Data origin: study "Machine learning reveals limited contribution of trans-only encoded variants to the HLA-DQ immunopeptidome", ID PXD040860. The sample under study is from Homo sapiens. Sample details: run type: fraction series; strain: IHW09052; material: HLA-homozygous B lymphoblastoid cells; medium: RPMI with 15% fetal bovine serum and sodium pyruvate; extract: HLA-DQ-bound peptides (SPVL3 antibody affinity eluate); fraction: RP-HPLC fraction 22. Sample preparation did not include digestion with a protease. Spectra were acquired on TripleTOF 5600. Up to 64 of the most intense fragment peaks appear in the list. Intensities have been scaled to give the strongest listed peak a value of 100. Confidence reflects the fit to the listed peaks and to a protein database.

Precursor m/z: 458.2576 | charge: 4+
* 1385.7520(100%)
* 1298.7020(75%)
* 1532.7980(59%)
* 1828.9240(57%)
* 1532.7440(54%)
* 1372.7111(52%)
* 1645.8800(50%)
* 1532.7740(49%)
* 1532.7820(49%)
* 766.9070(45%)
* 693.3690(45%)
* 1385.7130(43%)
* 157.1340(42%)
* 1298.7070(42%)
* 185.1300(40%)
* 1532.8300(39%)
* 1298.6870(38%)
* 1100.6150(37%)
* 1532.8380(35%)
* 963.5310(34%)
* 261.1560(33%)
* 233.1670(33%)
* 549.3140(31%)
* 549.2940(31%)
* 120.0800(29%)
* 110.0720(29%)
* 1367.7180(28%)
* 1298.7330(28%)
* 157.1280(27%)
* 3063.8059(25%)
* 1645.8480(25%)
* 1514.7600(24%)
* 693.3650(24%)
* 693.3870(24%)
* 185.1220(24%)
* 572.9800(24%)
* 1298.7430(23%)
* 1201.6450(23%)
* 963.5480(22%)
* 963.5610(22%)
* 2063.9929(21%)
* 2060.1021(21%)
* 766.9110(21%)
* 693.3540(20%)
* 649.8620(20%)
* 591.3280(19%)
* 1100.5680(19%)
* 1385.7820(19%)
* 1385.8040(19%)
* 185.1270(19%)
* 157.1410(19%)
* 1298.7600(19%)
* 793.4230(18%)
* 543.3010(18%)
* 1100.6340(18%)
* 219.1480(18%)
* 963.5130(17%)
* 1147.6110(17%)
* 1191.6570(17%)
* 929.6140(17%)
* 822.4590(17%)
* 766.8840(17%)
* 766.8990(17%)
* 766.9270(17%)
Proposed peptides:
  IAIFSPTHGMVIRKPY	0.99
Modifications: none | Elemental formula: C86H136N22O20S | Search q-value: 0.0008 | From protein: CD226 antigen (CD226, Q15762) | Protein's organism: Homo sapiens | Stretches of unproven order: G9-Y16
Ion assignments: imm H 110.0720 | imm F 120.0800 | a2 157.1340 | b2 185.1270 | y14³⁺ 549.2940 | y15³⁺ 572.9800 | y11²⁺ 649.8620 | y12²⁺ 693.3690 | y13²⁺ 766.9070 | y8 963.5480 | y9 1100.6150 | y10 1201.6450 | y11 1298.7020 | y12-H2O 1367.7180 | y12 1385.7520 | y13 1532.7980 | y14 1645.8800